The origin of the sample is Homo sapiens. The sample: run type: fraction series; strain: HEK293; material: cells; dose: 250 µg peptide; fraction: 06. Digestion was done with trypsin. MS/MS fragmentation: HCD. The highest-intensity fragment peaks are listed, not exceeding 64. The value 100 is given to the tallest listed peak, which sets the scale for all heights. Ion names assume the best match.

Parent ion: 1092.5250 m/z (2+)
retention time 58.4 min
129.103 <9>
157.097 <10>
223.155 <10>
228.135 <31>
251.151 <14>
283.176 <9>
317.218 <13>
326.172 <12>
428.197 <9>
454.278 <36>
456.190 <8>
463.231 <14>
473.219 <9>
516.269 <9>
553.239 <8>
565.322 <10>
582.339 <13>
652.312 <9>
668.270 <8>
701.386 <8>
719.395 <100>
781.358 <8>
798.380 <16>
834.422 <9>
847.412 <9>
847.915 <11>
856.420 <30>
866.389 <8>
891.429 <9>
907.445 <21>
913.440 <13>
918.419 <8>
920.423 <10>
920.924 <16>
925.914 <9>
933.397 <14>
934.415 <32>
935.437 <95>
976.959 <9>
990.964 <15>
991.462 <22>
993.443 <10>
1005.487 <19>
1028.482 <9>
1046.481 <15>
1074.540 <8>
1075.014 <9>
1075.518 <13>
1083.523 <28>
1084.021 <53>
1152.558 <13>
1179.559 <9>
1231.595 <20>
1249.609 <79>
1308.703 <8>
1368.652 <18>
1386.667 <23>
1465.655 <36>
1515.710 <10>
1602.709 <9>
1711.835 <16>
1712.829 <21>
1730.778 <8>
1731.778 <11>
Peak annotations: 317.218 (y3), 454.278 (y4), 582.339 (y5), 719.395 (y6), 834.422 (y7), 1005.487 (y10), 1152.558 (y11), 1249.609 (y12), 1386.667 (y13), 1515.710 (y14), 1711.835 (y16), 856.420 (y16^2), 913.440 (y17^2), 157.097 (b2), 228.135 (b3), 473.219 (b5), 798.380 (b8), 935.437 (b9), 1179.559 (b11), 1465.655 (b15), 1602.709 (b16), 1730.778 (b17), 934.415 (b18^2), 990.964 (b19^2), 847.412 (y16-H2O^2), 847.915 (y16-NH3^2), 456.190 (b5-NH3), 553.239 (b6-NH3), 652.312 (b7-NH3), 781.358 (b8-NH3), 918.419 (b9-NH3), 925.914 (b18-NH3^2), 129.103 (a2), 907.445 (a9), 1083.523 (prec-H2O^2), 1084.021 (prec-NH3^2), 223.155 (int(HI-CO)), 251.151 (int(HI)), 326.172 (int(PVE)), 463.231 (int(PVEH)), 516.269 (int(HQHI)), 991.462 (b19^2 isotope), 1712.829 (y16 isotope), 1731.778 (b17 isotope)
Assignment: GVAMNPVEHPFGGGN[Deamidated]HQHIGK
Probability correct: 0.99
Chemical formula: C95H142N30O28S | Theoretical neutral mass: 2183.0331 Da | Explained intensity: 81% | Bonds covered: 15 of 20 | From protein: Large ribosomal subunit protein uL2 (RPL8, P62917) | Protein's organism: Homo sapiens | Precursor neutral mass: 2183.035 Da